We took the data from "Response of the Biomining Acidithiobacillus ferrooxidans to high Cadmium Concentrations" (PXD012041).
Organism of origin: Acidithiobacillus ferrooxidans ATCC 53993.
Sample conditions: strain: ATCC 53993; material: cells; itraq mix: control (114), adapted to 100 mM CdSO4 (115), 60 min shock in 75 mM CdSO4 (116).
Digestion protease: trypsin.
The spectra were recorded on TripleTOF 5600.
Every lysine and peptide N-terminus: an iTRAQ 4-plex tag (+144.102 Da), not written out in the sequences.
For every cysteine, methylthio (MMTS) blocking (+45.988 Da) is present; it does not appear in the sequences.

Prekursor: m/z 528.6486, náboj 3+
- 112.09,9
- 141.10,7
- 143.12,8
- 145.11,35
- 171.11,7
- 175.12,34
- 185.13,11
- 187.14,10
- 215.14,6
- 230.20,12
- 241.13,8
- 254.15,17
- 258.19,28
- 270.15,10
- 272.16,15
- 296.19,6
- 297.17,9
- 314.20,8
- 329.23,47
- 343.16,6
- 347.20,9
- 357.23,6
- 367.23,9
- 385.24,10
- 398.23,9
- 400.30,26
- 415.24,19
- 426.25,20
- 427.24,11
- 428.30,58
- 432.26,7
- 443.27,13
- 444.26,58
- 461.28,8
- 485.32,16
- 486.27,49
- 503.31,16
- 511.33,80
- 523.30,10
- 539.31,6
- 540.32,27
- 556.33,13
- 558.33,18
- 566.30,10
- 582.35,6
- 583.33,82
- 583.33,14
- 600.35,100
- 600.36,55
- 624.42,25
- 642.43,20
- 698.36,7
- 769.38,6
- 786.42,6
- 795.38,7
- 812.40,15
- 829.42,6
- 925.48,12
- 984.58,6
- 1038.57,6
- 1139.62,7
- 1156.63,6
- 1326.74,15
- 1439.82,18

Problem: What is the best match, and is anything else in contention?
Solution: IAVTLLNDPATRR - confident, 99%

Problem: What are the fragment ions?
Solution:
* 112.09 = imm R-NH3
* 143.12 = int AV-CO
* 145.11 = intact tag
* 171.11 = int AV
* 175.12 = y1
* 187.14 = int TL-CO
* 215.14 = int TL
* 230.20 = a1
* 258.19 = b1
* 270.15 = int PAT
* 272.16 = int AVT
* 314.20 = y2-NH3
* 329.23 = b2
* 343.16 = int LND
* 385.24 = int AVTL
* 400.30 = a3
* 415.24 = y3-NH3
* 426.25 = int PATR
* 428.30 = b3
* 432.26 = y3
* 486.27 = y4-NH3
* 503.31 = y4
* 511.33 = b4-H2O
* 582.35 = y5-H2O
* 583.33 = y5-NH3
* 600.36 = y5
* 624.42 = b5-H2O
* 642.43 = b5
* 698.36 = y6-NH3
* 812.40 = y7-NH3
* 829.42 = y7
* 925.48 = y8-NH3
* 984.58 = b8
* 1038.57 = y9-NH3
* 1139.62 = y10-NH3
* 1156.63 = y10
* 1326.74 = y12

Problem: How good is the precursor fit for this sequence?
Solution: From the calculated m/z, 528.6498, an error of -2.3 ppm follows.

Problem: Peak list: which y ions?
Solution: y1, y3, y4, y5, y7, y10 and y12.

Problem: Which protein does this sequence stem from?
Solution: Probable inorganic carbon transporter subunit DabA (dabA, B5ERS0), residues 550 to 562.

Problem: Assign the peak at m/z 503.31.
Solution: For m/z 503.31, the assignment is y4: the last 4 residues (ATRR), charge 1+.